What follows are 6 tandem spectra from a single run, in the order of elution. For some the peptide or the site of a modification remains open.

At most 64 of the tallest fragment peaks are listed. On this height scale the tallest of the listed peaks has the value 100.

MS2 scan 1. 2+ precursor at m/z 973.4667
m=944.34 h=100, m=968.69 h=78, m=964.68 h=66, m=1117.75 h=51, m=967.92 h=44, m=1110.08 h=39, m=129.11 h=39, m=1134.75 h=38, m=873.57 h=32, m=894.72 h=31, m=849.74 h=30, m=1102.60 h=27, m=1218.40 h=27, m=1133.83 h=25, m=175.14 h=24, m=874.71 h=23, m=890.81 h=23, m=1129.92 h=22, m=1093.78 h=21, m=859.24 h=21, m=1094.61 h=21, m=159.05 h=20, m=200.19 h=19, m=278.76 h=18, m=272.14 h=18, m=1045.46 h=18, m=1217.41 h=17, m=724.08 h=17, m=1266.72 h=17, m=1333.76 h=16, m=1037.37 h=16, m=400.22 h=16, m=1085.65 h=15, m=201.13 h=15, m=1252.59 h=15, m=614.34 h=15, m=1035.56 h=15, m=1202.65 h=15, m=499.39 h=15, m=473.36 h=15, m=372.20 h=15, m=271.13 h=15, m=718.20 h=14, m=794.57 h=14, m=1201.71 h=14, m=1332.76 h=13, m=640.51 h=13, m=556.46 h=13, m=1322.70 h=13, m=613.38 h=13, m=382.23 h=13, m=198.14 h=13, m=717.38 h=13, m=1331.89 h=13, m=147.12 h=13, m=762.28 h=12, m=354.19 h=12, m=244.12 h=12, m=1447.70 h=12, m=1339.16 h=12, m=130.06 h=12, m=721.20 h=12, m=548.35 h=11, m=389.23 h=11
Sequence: EAAQVDMVNDGVEDLRGK
Confidence: secure, 99%
Monoisotopic mass: 1944.9211 Da | Backbone bonds with an ion: 10 of 17 | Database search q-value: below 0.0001 | Order not shown by the fragments: E1-A3, N9-D10, G11-V12, E13-D14, L15-G17
Peak labels: 964.68 (p-H2O++); 129.11 (y1-H2O+); 873.57 (y8+); 1102.60 (y10+); 272.14 (b3+); 400.22 (b4+); 1085.65 (y10-NH3+); 614.34 (b6+); 499.39 (b5+); 473.36 (y4+); 372.20 (a4+); 1201.71 (y11+); 1332.76 (y12+); 382.23 (b4-H2O+); 717.38 (y6+); 147.12 (y1+); 244.12 (a3+); 1447.70 (y13+)

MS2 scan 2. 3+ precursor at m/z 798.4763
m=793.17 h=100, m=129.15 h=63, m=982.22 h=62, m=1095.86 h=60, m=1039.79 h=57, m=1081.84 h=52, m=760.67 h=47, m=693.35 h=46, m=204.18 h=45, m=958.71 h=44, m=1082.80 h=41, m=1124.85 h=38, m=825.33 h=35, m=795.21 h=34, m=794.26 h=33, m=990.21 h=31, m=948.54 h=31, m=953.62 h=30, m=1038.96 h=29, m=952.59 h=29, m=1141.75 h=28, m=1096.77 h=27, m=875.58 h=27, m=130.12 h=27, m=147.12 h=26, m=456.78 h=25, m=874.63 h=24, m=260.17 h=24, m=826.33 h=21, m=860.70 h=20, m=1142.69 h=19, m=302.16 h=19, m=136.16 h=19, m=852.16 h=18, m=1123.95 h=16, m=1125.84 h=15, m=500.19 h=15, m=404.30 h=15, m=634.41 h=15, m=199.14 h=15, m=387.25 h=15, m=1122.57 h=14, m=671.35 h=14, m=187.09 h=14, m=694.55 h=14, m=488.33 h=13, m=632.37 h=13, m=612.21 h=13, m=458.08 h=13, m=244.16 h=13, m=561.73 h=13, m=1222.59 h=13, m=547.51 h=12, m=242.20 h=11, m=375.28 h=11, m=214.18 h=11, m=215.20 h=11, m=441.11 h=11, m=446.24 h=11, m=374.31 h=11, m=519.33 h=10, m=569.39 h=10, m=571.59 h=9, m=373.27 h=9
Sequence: LHRLPIPRPGEVLGLVGTNGIGK
Confidence: probable, 90%
Monoisotopic mass: 2392.4067 Da | Backbone bonds with an ion: 8 of 22 | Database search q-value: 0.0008 | Order not shown by the fragments: L1-G10, E11-L15, G17-T18
Peak labels: 129.15 (y1-H2O+); 1095.86 (b21++); 693.35 (b20+++); 204.18 (y2+); 825.33 (b15++); 953.62 (b18++); 147.12 (y1+); 874.63 (b16++); 187.09 (y2-NH3+); 488.33 (y5+); 374.31 (y4+); 569.39 (b10++); 373.27 (y8++)

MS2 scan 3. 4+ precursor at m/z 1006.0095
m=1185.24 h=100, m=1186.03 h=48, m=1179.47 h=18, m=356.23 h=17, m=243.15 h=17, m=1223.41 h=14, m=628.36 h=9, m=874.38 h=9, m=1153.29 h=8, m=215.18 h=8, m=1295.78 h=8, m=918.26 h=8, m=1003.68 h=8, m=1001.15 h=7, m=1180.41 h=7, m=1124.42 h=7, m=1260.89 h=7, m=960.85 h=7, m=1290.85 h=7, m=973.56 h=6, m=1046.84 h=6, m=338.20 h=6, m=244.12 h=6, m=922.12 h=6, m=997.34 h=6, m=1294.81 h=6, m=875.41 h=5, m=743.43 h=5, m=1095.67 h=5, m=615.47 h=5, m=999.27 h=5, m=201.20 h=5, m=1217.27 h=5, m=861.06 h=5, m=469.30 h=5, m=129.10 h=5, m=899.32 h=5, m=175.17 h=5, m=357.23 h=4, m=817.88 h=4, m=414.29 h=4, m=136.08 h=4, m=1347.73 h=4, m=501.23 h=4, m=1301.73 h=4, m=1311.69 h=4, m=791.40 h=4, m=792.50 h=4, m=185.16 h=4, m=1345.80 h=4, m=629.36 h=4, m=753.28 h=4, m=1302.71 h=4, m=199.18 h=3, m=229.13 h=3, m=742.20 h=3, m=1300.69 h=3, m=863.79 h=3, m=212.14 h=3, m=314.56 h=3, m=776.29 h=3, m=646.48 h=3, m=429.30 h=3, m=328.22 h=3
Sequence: ELLLPNWQGSGSHGLTIAQRDDGVFVQEVMQNSPAAR
Confidence: probable, 90%
Monoisotopic mass: 4019.9912 Da | Backbone bonds with an ion: 12 of 36 | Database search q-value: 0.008 | Order not shown by the fragments: E1-L2, P5-H13, G14-G23, V24-E28, P34-A36
Peak labels: 1185.24 (y33+++); 356.23 (b3+); 243.15 (b2+); 1223.41 (b23++); 874.38 (y8+); 215.18 (a2+); 973.56 (y9+); 338.20 (b3-H2O+); 875.41 (y8+ 13C); 743.43 (y7+); 615.47 (y6+); 469.30 (b4+); 175.17 (y1+); 357.23 (b3+ 13C); 414.29 (y4+); 501.23 (y5+); 1301.73 (y24++); 1311.69 (y12-H2O+); 229.13 (y2-NH3+); 328.22 (a3+)

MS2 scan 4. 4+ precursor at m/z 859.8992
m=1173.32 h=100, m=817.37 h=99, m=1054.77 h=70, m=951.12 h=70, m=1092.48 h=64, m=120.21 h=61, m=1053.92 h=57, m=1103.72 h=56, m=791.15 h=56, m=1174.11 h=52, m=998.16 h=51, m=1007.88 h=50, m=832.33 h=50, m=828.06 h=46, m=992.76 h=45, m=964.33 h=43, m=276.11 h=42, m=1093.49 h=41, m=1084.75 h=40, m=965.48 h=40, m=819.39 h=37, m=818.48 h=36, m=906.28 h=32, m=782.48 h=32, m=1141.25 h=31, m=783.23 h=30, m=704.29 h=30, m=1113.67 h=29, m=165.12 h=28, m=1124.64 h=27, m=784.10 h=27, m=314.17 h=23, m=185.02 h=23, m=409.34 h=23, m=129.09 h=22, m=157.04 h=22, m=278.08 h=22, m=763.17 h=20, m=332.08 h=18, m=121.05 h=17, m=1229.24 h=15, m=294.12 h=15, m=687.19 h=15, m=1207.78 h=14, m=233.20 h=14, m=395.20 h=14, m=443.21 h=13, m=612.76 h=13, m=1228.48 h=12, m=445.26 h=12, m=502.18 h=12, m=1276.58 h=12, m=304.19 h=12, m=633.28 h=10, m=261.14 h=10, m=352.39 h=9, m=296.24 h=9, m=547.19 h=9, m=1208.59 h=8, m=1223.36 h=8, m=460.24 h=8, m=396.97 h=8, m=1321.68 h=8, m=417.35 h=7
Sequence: FRCPEALFQPSFLGM[Oxidation]ESCGIHETTFNSIMK
Confidence: favoured, 80%
Alternative assignments: FRCPEALFQPSFLGMESCGIHETTFNSIM[Oxidation]K - outside chance, 20%
Positional isomers that this scan does not fully resolve.
Peak labels, taking the likeliest candidate: 1173.32 (y21++); 817.37 (b7+); 951.12 (y17++); 1092.48 (b9+); 120.21 (imm F); 1053.92 (b28+++); 1007.88 (y18++); 964.33 (b8+); 276.11 (a2+); 1093.49 (b9+ 13C); 818.48 (b7+ 13C); 782.48 (y21+++); 704.29 (b6+); 1124.64 (y20++); 409.34 (b7++); 129.09 (y1-H2O+); 278.08 (y2+); 687.19 (b6-NH3+); 1207.78 (y10+); 1276.58 (b11+); 304.19 (b2+); 633.28 (b5+); 261.14 (y2-NH3+); 547.19 (b9++); 1208.59 (y10+ 13C); 460.24 (y4-H2O+)

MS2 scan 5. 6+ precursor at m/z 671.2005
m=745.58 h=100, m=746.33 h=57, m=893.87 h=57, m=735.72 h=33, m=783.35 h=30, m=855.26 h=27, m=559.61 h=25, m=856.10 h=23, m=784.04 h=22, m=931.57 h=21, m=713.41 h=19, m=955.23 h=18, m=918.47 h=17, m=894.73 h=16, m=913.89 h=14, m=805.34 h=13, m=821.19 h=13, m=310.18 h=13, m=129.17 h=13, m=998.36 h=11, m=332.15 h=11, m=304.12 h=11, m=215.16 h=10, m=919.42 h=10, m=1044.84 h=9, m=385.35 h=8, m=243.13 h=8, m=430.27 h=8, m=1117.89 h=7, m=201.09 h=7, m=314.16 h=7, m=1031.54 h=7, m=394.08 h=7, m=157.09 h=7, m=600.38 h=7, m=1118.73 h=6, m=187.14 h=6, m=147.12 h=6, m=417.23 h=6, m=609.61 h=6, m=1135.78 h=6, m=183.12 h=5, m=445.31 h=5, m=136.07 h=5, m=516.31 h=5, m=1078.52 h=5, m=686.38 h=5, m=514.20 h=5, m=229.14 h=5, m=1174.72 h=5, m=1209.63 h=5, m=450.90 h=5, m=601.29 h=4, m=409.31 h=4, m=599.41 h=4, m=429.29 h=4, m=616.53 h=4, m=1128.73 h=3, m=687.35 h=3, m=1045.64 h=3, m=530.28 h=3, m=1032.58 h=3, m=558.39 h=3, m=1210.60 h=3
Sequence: KDGSASGTTLLEALDCILPPTRPTDKPLRLPLQDVYK
Confidence: probable, 90%
Monoisotopic mass: 4021.1558 Da | Backbone bonds with an ion: 15 of 36 | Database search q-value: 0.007 | Order not shown by the fragments: K1-T9, P20-D25, K26-D34
Peak labels: 745.58 (y19+++); 893.87 (y23+++); 735.72 (y12++); 783.35 (y20+++); 855.26 (y22+++); 931.57 (y24+++); 713.41 (y18+++); 955.23 (y25+++); 918.47 (b10+); 805.34 (b9+); 821.19 (y21+++); 310.18 (y2+); 129.17 (y1-H2O+); 919.42 (b10+ 13C); 1117.89 (y19++); 1031.54 (b11+); 147.12 (y1+); 136.07 (imm Y); 516.31 (b11++); 686.38 (b8-H2O+); 409.31 (y3+); 616.53 (b13++); 1032.58 (b11+ 13C)

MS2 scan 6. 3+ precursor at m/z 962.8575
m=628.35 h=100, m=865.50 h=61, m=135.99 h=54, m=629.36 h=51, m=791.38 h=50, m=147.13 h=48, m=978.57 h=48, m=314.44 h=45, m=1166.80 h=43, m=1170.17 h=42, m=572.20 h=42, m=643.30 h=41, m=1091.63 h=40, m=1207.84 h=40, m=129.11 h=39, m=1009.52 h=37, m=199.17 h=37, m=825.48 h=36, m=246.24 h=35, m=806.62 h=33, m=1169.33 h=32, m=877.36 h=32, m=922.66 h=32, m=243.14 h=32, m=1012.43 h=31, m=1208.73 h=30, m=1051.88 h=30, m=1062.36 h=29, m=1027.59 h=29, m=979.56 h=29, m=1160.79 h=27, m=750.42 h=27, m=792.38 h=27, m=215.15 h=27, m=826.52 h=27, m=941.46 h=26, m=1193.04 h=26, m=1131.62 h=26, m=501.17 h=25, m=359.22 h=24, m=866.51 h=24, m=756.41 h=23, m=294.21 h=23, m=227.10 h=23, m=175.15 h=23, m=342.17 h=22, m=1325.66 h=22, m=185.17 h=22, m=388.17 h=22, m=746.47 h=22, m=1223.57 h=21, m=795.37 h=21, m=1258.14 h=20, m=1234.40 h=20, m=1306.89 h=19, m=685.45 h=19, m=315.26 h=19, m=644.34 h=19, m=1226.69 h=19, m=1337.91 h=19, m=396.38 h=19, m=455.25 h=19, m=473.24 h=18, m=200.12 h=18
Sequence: LEAQLTENNIVKEELALLDGSNVVFK
Confidence: secure, 99%
Monoisotopic mass: 2885.5386 Da | Backbone bonds with an ion: 11 of 25 | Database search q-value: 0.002 | Order not shown by the fragments: L1-E2, A3-Q4, T6-E7, N8-E14, L15-A16, G20-V24
Peak labels: 865.50 (y8+); 147.13 (y1+); 978.57 (y9+); 1166.80 (y21++); 1091.63 (y10+); 129.11 (y1-H2O+); 806.62 (b14++); 243.14 (b2+); 1051.88 (y19++); 979.56 (y9+ 13C); 750.42 (y7+); 215.15 (a2+); 866.51 (y8+ 13C); 294.21 (y2+); 1223.57 (y22++)

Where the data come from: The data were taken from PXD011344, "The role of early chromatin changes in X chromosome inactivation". The biological source of the sample is Mus musculus. Experimental condition: strain: TX1072 female embryonic stem cell line or derived clone; material: embryonic stem cell nuclear extract; extract: anti-FLAG immunoprecipitation, on-bead digest. Enzyme: trypsin. Instrument used: Orbitrap Fusion. Fragmentation used: HCD. Fragment masses are of low resolution, good to about 0.5 m/z.